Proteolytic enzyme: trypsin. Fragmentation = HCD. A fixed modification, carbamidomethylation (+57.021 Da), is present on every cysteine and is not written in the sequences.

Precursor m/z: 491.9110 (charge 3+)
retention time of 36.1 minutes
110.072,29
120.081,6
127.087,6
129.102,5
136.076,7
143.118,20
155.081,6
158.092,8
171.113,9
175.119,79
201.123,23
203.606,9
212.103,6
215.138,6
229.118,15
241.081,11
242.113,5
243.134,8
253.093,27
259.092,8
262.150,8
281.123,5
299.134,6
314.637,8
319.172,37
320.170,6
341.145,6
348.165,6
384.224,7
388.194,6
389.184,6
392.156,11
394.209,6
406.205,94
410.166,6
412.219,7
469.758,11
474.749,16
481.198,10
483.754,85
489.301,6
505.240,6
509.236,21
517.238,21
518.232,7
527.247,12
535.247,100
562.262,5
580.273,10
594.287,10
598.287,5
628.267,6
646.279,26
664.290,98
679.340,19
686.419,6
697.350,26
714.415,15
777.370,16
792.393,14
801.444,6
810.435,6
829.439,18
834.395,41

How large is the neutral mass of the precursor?
It comes to 1472.711 Da, via (m/z − 1.00728) × 3.

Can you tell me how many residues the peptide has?
Its length is 15 residues.

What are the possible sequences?
* VEGPGSLGLEESGSR: very strong

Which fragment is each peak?
127.087: GP-CO internal | 143.118: LG-CO internal | 155.081: GP internal | 158.092: y1-NH3+ | 171.113: LG internal | 175.119: y1+ | 201.123: a2+ | 203.606: y4++ | 212.103: GPG internal | 215.138: LE-CO internal | 229.118: b2+ | 241.081: EE-H2O internal | 242.113: PGS internal | 243.134: LE internal | 259.092: EE internal | 262.150: y2+ | 299.134: GPGS internal | 319.172: y3+ | 341.145: EGPG internal | 388.194: y4-H2O+ | 406.205: y4+ | 412.219: PGSLG internal | 509.236: b6-H2O+ | 517.238: y5-H2O+ | 527.247: b6+ | 535.247: y5+ | 646.279: y6-H2O+ | 664.290: y6+ | 679.340: b8-H2O+ | 697.350: b8+ | 777.370: y7+ | 810.435: b9+ | 834.395: y8+

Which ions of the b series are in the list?
b2, b6, b8 and b9.